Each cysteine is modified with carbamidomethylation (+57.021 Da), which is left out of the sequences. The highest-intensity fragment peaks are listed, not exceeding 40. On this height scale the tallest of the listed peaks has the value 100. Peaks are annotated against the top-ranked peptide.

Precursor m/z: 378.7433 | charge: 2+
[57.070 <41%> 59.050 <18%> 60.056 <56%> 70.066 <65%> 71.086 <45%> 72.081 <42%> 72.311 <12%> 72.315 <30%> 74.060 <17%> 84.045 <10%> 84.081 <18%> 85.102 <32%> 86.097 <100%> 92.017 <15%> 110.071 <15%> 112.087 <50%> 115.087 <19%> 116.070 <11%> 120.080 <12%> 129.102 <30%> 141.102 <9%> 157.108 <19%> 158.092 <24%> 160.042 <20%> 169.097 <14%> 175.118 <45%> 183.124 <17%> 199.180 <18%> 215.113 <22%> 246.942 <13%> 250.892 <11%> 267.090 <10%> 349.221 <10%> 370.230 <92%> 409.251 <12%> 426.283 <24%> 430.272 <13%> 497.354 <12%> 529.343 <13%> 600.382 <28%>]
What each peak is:
* 175.118 = y1
* 430.272 = y4
* 529.343 = y5
* 600.382 = y6
* 426.283 = b4
* 157.108 = y1-H2O
* 158.092 = y1-NH3
* 215.113 = y2-NH3
* 409.251 = b4-NH3
* 370.230 = precursor-NH3²⁺
* 72.081 = imm. V
* 112.087 = imm. R-NH3
Interpretation: RAVVVGR, 0.99
Modified residues: none
Intensity explained: 36%
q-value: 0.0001
Protein's organism: Nitrospira moscoviensis

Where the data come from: Sample source (organism): Nitrospira moscoviensis. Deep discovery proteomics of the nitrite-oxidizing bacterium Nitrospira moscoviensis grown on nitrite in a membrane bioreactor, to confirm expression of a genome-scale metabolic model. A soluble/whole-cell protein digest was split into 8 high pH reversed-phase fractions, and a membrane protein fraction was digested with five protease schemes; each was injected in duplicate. Conditions of this sample: run type: fraction series; strain: M-1; genome: NZ_CP011801.1; material: cells; medium: NOB mineral salts medium with nitrite; setting: membrane bioreactor, steady state; extract: soluble protein fraction, high pH reversed-phase fractionated; fraction: high pH fraction 4. The digestion used trypsin. Source instrument: Q Exactive.